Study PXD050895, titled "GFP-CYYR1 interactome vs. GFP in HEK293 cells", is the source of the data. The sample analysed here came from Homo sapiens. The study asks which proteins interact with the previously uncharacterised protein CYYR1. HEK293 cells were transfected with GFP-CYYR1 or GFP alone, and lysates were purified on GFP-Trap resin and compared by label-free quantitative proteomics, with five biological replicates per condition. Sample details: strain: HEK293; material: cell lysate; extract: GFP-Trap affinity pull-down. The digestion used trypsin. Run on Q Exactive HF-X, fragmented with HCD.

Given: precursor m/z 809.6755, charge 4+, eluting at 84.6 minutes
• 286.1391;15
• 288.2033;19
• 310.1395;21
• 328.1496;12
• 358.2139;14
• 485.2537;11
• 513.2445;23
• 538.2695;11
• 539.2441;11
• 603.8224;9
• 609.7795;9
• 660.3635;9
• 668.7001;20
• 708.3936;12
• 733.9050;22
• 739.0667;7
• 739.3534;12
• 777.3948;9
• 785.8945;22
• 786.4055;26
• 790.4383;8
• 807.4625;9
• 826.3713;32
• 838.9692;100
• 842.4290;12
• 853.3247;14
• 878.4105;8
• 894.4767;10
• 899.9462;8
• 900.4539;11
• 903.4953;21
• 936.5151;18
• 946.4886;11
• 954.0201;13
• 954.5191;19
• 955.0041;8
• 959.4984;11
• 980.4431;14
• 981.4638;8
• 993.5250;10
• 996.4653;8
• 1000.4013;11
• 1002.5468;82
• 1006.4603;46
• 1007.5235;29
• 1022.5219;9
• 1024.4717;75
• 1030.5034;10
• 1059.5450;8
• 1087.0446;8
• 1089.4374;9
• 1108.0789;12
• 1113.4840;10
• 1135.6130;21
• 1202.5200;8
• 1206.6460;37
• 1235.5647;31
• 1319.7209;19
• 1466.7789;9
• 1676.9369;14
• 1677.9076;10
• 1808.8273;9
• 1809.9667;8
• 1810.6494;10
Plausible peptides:
1. GLDISNVKHVINFDLPSDIEEYVHRIGR - 0.90
Formula: C144H227N41O44
Calculated mass: 3234.6786 Da
Precursor mass error: -1.7 ppm
Explained intensity: 9%
Cleavages seen: 8 of 27
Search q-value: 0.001
From protein: ATP-dependent RNA helicase DDX3X (DDX3X, O00571)
Species: Homo sapiens
Residues whose order the peaks leave open: G1-L2, S5-V10, N12-F13, P16-R28
Marked peaks: b3 (286.1391); y13++ (785.8945); y14++ (842.4290); y15++ (899.9462); y15++ M+1 (900.4539); y24+++ (946.4886); y26+++ (1022.5219); y17++ (1030.5034); y18++ (1087.0446)